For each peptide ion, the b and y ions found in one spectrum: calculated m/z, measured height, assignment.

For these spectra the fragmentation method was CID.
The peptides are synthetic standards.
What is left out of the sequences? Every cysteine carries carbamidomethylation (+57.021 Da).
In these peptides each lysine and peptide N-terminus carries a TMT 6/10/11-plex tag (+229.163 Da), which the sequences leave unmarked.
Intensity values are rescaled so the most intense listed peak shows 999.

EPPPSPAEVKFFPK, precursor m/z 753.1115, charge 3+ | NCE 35
  (359.213,420) = b1+
  (376.276,40) = y1+
  (456.266,30) = b2+
  (473.328,240) = y2+
  (553.318,10) = b3+
  (562.865,60) = y5++
  (612.399,150) = y6++
  (620.397,70) = y3+
  (676.921,50) = y7++
  (737.403,30) = b5+
  (745.935,40) = b10++
  (760.966,110) = y9++
  (767.465,70) = y4+
  (804.482,10) = y10++
  (819.469,100) = b11++
  (853.008,320) = y11++
  (893.003,210) = b12++
  (901.534,280) = y12++
  (905.493,20) = b7+
  (941.529,40) = b13++
  (950.061,999) = y13++
  (1034.536,50) = b8+
  (1124.723,30) = y5+
  (1133.604,10) = b9+
  (1223.792,10) = y6+
  (1520.924,10) = y9+
  (1705.009,20) = y11+

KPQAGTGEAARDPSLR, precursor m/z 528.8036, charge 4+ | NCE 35
  (175.119,20) = y1+
  (248.477,20) = y6+++
  (294.218,80) = b1++
  (406.773,20) = b3++
  (442.292,20) = b4++
  (443.249,110) = y8++
  (472.288,410) = y4+
  (507.770,160) = y9++
  (509.262,130) = y15+++
  (521.326,50) = b6++
  (547.642,999) = b12+++
  (549.837,30) = b7++
  (587.315,50) = y5+
  (609.004,40) = b14+++
  (614.359,170) = b8++
  (615.315,40) = y12++
  (646.698,90) = b15+++
  (649.877,70) = b9++
  (650.834,20) = y13++
  (685.396,20) = b10++
  (714.863,20) = y14++
  (743.416,30) = y6+
  (763.446,90) = b11++

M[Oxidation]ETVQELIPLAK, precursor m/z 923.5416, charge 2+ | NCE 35
  (376.276,100) = y1+
  (377.206,10) = b1+
  (442.313,20) = y6++
  (447.313,90) = y2+
  (506.248,20) = b2+
  (560.397,10) = y3+
  (607.296,40) = b3+
  (657.450,999) = y4+
  (706.364,60) = b4+
  (770.534,210) = y5+
  (834.423,50) = b5+
  (883.618,110) = y6+
  (963.465,90) = b6+
  (1012.660,230) = y7+
  (1076.550,210) = b7+
  (1140.719,110) = y8+
  (1189.634,480) = b8+
  (1239.787,40) = y9+
  (1340.835,50) = y10+
  (1399.770,30) = b10+
  (1469.878,30) = y11+
  (1470.807,30) = b11+

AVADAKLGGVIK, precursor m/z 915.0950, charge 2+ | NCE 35
  (301.207,90) = b1+
  (376.276,310) = y1+
  (400.276,120) = b2+
  (471.313,90) = b3+
  (489.360,190) = y2+
  (507.821,20) = b6++
  (564.363,20) = b7++
  (586.340,679) = b4+
  (586.910,180) = y7++
  (588.428,40) = y3+
  (592.874,20) = b8++
  (621.385,160) = b9++
  (622.429,999) = y8++
  (645.450,110) = y4+
  (657.377,170) = b5+
  (670.919,210) = b10++
  (679.942,110) = y9++
  (702.471,390) = y5+
  (715.461,110) = y10++
  (727.461,220) = b11++
  (764.995,170) = y11++
  (815.555,290) = y6+
  (1014.635,310) = b6+
  (1127.719,240) = b7+
  (1172.813,120) = y7+
  (1184.740,110) = b8+
  (1241.762,70) = b9+
  (1243.850,639) = y8+
  (1340.830,240) = b10+
  (1358.877,110) = y9+
  (1429.914,150) = y10+
  (1453.914,290) = b11+
  (1528.983,80) = y11+

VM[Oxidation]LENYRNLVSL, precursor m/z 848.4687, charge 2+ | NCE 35
  (329.239,90) = b1+
  (476.274,50) = b2+
  (545.329,40) = y5+
  (554.293,10) = y9++
  (576.308,60) = b7++
  (589.358,50) = b3+
  (610.835,20) = y10++
  (633.329,100) = b8++
  (689.871,300) = b9++
  (701.430,50) = y6+
  (718.401,140) = b4+
  (739.405,999) = b10++
  (782.921,370) = b11++
  (832.444,80) = b5+
  (864.494,60) = y7+
  (978.537,180) = y8+
  (995.507,30) = b6+
  (1107.579,70) = y9+
  (1151.608,30) = b7+
  (1220.663,100) = y10+
  (1367.699,130) = y11+
  (1378.735,20) = b9+
  (1477.803,30) = b10+

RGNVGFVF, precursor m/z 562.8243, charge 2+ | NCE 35
  (166.086,20) = y1+
  (265.155,60) = y2+
  (328.706,20) = b4++
  (357.216,70) = b5++
  (386.271,20) = b1+
  (430.751,719) = b6++
  (480.285,999) = b7++
  (557.336,20) = b3+
  (656.404,20) = b4+
  (713.426,50) = b5+
  (860.494,300) = b6+
  (959.562,70) = b7+

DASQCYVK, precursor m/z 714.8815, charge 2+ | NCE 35
  (345.197,569) = b1+
  (376.276,999) = y1+
  (399.723,20) = y4++
  (416.234,270) = b2+
  (475.344,440) = y2+
  (503.266,180) = b3+
  (631.325,370) = b4+
  (638.407,500) = y3+
  (791.356,270) = b5+
  (798.438,599) = y4+
  (926.497,300) = y5+
  (954.419,509) = b6+
  (1013.529,559) = y6+
  (1053.487,959) = b7+
  (1084.566,649) = y7+

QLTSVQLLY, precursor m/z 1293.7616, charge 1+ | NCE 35
  (471.313,50) = b2+
  (572.361,80) = b3+
  (659.393,120) = b4+
  (758.461,210) = b5+
  (886.520,480) = b6+
  (999.604,749) = b7+
  (1112.688,999) = b8+

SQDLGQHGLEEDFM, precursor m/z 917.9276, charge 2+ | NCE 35
  (445.261,20) = b2+
  (489.205,20) = y8++
  (498.259,50) = b7++
  (526.770,140) = b8++
  (560.288,250) = b3+
  (583.312,120) = b9++
  (647.833,230) = b10++
  (670.239,10) = y5+
  (673.372,70) = b4+
  (712.354,230) = b11++
  (730.393,80) = b5+
  (769.868,999) = b12++
  (783.323,20) = y6+
  (840.344,40) = y7+
  (843.402,440) = b13++
  (858.452,260) = b6+
  (977.403,110) = y8+
  (995.511,160) = b7+
  (1052.532,50) = b8+
  (1162.483,40) = y10+
  (1165.616,70) = b9+
  (1275.567,100) = y11+
  (1294.659,30) = b10+

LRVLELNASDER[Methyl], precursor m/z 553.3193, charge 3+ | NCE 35
  (189.135,30) = y1+
  (318.177,290) = y2+
  (420.779,30) = b5++
  (477.321,10) = b6++
  (520.236,10) = y4+
  (534.342,40) = b7++
  (569.861,20) = b8++
  (613.377,10) = b9++
  (670.890,999) = b10++
  (705.316,10) = y6+
  (735.412,50) = b11++
  (818.400,10) = y7+

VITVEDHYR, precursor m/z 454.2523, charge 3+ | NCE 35
  (175.119,140) = y1+
  (238.124,450) = y3++
  (295.638,539) = y4++
  (329.239,100) = b1+
  (338.182,430) = y2+
  (360.159,290) = y5++
  (409.693,300) = y6++
  (442.323,490) = b2+
  (475.241,440) = y3+
  (512.287,270) = b7++
  (516.759,40) = y8++
  (543.370,999) = b3+
  (590.268,699) = y4+
  (593.819,130) = b8++
  (642.439,539) = b4+
  (719.311,729) = y5+
  (771.481,220) = b5+
  (818.379,100) = y6+
  (886.508,170) = b6+
  (919.427,20) = y7+